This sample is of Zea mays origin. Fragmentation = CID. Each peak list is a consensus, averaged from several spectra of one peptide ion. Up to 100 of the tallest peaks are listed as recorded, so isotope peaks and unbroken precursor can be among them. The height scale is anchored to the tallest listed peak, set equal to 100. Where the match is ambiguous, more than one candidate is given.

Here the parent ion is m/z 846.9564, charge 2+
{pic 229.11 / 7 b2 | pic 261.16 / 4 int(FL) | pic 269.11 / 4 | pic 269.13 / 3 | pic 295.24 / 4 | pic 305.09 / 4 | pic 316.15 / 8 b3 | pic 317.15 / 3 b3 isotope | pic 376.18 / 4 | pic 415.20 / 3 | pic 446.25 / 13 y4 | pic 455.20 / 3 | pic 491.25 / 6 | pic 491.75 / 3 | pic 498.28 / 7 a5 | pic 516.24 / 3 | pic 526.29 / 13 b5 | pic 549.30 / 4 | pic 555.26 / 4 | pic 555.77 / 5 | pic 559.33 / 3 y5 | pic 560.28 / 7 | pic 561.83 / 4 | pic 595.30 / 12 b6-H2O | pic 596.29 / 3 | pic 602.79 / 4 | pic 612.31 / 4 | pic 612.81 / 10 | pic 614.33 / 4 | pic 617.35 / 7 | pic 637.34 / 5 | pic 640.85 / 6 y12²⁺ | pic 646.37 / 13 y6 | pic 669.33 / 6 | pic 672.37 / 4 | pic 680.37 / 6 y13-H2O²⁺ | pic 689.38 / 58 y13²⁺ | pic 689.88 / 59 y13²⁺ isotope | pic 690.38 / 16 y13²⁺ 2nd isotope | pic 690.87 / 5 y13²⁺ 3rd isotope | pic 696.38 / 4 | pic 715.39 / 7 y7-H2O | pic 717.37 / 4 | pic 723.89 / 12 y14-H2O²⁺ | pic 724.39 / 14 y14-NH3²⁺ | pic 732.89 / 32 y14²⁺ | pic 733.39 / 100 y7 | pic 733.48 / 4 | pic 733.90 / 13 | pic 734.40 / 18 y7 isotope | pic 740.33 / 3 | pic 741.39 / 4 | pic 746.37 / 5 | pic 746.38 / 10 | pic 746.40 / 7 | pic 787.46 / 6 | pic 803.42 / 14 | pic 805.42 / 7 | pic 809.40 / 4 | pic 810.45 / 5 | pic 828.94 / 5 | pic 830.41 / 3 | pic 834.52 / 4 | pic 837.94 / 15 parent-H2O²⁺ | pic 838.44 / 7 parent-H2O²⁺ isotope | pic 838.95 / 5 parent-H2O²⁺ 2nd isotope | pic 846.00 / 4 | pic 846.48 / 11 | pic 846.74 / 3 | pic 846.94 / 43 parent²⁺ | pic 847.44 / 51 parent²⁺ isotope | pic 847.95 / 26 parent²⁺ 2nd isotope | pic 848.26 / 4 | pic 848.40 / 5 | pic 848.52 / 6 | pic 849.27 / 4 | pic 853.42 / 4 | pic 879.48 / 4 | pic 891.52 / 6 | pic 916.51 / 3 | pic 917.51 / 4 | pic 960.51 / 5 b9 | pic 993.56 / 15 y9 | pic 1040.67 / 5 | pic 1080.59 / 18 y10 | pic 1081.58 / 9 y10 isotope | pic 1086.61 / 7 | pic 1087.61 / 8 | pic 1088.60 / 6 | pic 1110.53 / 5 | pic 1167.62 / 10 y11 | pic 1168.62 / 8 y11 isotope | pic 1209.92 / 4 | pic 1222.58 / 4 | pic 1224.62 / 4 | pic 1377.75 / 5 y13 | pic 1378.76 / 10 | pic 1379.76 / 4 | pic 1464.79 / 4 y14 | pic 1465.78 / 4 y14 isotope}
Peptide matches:
#1 VESPLSSFLSSLGLEK: confident
Mods: none
Chemical formula: C76H125N17O26
Calculated mass: 1691.8982 Da